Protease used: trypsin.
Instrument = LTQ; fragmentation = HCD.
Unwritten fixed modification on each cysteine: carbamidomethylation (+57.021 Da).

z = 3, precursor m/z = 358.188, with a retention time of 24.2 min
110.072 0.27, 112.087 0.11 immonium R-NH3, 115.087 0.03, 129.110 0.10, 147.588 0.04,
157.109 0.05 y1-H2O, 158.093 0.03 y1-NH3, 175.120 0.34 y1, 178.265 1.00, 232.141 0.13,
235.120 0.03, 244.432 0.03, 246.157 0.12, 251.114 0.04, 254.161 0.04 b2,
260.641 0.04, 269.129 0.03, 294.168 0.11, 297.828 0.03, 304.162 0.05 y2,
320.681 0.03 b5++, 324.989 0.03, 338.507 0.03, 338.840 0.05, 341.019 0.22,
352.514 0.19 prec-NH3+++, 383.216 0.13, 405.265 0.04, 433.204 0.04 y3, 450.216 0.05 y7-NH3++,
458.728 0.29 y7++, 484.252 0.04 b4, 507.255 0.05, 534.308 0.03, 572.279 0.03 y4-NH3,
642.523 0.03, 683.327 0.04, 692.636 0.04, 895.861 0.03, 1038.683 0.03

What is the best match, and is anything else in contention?
- RPTEREER (high)